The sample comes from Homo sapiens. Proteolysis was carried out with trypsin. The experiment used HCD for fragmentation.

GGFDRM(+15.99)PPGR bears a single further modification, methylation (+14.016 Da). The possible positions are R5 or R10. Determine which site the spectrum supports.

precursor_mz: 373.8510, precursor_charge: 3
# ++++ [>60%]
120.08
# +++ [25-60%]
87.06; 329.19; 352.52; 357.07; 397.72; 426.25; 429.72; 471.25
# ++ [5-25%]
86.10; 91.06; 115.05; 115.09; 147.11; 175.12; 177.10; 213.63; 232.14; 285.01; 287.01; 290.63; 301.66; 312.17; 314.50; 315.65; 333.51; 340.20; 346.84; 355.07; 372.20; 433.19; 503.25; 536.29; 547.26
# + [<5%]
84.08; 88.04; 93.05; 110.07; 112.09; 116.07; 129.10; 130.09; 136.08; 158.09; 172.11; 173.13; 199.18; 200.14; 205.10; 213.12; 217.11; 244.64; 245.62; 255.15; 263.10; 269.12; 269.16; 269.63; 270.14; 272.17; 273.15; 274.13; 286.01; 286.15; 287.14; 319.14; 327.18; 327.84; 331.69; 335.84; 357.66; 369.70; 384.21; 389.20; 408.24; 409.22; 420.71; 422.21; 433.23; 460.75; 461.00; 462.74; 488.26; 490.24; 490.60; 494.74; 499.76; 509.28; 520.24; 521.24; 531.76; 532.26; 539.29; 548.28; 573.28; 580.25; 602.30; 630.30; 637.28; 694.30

The site turns out to be R5: GGFDR(+14.02)M(+15.99)PPGR. The site that agrees with y1 at 175.12, y3 at 329.19 and y4 at 426.25 is R5 and not R10.

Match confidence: near certain, 99%
Interpreted peaks: 87.06 = a2; 88.04 = imm D; 112.09 = imm R-NH3; 115.05 = b2; 120.08 = imm F; 158.09 = y1-NH3; 175.12 = y1; 177.10 = GF-CO internal; 205.10 = GF internal; 213.63 = y4 2+; 232.14 = y2; 255.15 = y5-CH4SO 2+; 263.10 = FD internal; 274.13 = b5 2+; 286.15 = DR(+14.02) internal; 287.14 = y5 2+; 312.17 = y3-NH3; 329.19 = y3; 335.84 = y8 3+; 340.20 = y6-CH4SO 2+; 352.52 = parent-CH4SO 3+; 372.20 = y6 2+; 397.72 = y7-CH4SO 2+; 408.24 = y4-H2O; 409.22 = y4-NH3; 420.71 = y7-H2O 2+; 426.25 = y4; 429.72 = y7 2+; 433.19 = DR(+14.02)M(+15.99) internal; 471.25 = y8-CH4SO 2+; 490.24 = GFDR(+14.02) internal; 494.74 = y8-NH3 2+; 499.76 = y9-CH4SO 2+; 503.25 = y8 2+; 509.28 = y5-CH4SO; 531.76 = y9 2+; 532.26 = y9 2+ isotope; 547.26 = b5; 573.28 = y5; 580.25 = FDR(+14.02)M(+15.99) internal; 630.30 = b6-CH4SO; 694.30 = b6